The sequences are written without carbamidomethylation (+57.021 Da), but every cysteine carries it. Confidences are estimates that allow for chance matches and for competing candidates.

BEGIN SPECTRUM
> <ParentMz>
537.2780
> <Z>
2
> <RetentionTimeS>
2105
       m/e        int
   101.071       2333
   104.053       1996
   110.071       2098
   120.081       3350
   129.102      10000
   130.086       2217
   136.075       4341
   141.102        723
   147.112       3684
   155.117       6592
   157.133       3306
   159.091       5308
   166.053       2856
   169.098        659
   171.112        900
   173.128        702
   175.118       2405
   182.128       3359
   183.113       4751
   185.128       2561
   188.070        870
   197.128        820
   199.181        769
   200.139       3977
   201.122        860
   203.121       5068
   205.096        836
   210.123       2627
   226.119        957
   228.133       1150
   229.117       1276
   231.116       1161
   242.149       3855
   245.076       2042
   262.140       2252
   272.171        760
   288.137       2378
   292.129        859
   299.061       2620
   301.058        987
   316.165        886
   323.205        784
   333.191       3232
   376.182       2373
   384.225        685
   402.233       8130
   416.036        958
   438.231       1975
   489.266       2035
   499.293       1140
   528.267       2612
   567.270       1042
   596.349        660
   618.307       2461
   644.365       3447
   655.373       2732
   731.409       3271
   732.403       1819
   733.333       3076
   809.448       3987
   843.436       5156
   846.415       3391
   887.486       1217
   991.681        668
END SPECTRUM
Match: QVLDELNDK [99%]
Chemical formula: C45H76N12O18 | Calculated monoisotopic mass: 1072.5401 Da | Bonds covered: 7 of 8 | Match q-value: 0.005 | Observed mass: 1072.541 Da | Residues whose order the peaks leave open: Q1-V2
Peak identities: 129.102 y1-H2O; 200.139 a2; 147.112 y1; 846.415 y7; 733.333 y6; 210.123 b2-H2O; 528.267 p-H2O^2; 618.307 y5; 376.182 y3; 101.071 a1; 262.140 y2; 130.086 y1-NH3; 489.266 y4; 438.231 b4-H2O; 228.133 b2; 567.270 b5-H2O; 323.205 b3-H2O

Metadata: Protein digestion was performed with trypsin. MS used: Q Exactive.